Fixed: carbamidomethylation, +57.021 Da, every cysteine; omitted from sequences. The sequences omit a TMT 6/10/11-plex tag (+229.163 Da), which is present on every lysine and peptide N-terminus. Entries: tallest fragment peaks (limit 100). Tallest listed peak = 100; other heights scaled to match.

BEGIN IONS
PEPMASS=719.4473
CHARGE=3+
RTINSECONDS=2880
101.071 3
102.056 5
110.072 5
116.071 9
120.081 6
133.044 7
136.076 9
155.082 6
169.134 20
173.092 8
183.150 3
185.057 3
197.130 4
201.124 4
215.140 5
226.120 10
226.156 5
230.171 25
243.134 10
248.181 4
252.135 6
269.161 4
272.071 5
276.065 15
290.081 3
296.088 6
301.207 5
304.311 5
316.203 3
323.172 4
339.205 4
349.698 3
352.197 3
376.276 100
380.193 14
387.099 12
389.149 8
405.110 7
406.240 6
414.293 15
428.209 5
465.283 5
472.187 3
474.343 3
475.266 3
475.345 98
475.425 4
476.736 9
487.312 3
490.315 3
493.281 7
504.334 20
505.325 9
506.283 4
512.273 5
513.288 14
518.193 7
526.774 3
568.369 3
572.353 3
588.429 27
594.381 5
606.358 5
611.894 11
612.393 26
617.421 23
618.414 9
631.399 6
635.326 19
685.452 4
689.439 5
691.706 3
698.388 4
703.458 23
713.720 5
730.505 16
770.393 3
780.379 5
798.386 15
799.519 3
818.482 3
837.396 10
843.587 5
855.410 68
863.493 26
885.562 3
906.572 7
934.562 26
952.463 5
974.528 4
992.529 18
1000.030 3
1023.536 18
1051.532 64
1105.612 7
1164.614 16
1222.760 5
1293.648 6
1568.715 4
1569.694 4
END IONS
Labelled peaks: {"376.276": "y1 +K", "504.334": "y2 +Q", "617.421": "y3 +L", "730.505": "y4 +I", "843.587": "y5 +I", "1222.760": "y9", "611.894": "y9++", "301.207": "b1 +A", "414.293": "b2 +L", "612.393": "b4 +PT", "934.562": "b8", "487.312": "y2-NH3", "594.381": "b4-H2O", "226.120": "internal PGA", "252.135": "internal PPG", "323.172": "internal PPGA", "339.205": "internal PQI", "380.193": "internal PGPQ", "493.281": "internal PGPQI", "606.358": "internal PGPQII", "101.071": "imm Q", "230.171": "tag ion"}
Candidates, best first:
* ALPTPPGAPGPQIILQK - 99%
Mods: only the fixed ones
Molecular formula: C95[13C]8H172N22[15N]2O25
Theoretical neutral mass: 2155.3135 Da
Matched intensity: 30%
Order not shown by the fragments: P3-T4, P5-A8, P9-Q12

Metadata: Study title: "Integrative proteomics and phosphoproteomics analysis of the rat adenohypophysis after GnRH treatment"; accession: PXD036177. Species: Rattus norvegicus. enzyme=trypsin. The instrument was Q Exactive HF, and the fragmentation method was HCD.